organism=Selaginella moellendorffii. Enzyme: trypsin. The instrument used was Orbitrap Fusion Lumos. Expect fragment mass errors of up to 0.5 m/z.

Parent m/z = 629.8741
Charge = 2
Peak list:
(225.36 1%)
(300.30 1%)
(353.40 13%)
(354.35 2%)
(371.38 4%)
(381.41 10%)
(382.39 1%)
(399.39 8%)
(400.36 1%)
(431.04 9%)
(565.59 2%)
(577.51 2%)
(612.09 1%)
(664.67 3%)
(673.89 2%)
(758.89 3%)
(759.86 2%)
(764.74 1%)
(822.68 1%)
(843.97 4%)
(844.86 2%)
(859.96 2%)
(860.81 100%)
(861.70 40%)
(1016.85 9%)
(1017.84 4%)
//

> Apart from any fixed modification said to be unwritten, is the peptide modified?
No, none.

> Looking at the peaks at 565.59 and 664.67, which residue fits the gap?
The gap equals 99.08 and corresponds to valine (V), which has a residue mass of 99.07.

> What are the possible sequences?
EIGVPVVAFSLK
Assignment confidence: 99%
Other candidates: nothing close

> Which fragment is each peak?
* 371.38 = a(4)
* 381.41 = b(4)-H2O
* 382.39 = b(4)-H2O+i
* 399.39 = b(4)
* 400.36 = b(4)+i
* 431.04 = y(8)^2
* 565.59 = y(5)
* 664.67 = y(6)
* 860.81 = y(8)
* 861.70 = y(8)+i
* 1016.85 = y(10)
* 1017.84 = y(10)+i

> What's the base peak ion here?
m/z 860.81 is due to y(8), that is, the last 8 residues (PVVAFSLK), charge 1+.